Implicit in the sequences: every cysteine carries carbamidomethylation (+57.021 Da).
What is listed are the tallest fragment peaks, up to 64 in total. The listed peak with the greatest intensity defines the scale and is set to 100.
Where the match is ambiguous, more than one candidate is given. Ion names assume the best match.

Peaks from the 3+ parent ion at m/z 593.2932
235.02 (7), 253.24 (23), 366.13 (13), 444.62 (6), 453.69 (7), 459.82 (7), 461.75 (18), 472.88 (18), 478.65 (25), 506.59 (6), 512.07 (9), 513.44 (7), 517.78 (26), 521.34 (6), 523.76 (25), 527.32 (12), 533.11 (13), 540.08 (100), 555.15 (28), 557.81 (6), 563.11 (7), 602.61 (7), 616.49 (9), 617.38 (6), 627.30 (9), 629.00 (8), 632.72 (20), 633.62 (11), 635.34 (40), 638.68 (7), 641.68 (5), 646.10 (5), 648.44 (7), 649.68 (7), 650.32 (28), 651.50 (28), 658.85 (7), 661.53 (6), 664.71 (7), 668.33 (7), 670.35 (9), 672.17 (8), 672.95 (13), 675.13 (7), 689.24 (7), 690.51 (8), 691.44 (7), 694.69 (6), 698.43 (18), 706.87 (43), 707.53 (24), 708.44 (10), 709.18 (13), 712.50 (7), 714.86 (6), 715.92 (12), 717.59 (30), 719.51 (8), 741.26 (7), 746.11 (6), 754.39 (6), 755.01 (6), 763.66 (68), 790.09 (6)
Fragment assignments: 461.75 (y7(2+)) | 706.87 (y11(2+)) | 763.66 (y12(2+) +I) | 253.24 (b2 +DH) | 366.13 (b3 +I) | 717.59 (b12(2+)) | 533.11 (b13(3+) +Y) | 635.34 (y5-H2O)
Interpretation: DHIFITEIRNHGYY
Probability correct: 99%
Elemental formula: C82H116N22O23
Precursor error: -0.3 ppm
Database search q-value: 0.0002
Protein: GMP synthase [glutamine-hydrolyzing] (gua2, Q9P772)
Residues: 441-454
Protein's organism: Schizosaccharomyces pombe
Measured neutral mass: 1776.858 Da

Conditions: This sample is of Schizosaccharomyces pombe OY26 origin. Sample details: strain: oy26; material: whole cell lysate; extract: in-gel digest with AspN. Digestion: Asp-N. The mass spectrometer used was LTQ Orbitrap Elite, with CID as the fragmentation method. Fragment masses are of low resolution, good to about 0.5 m/z.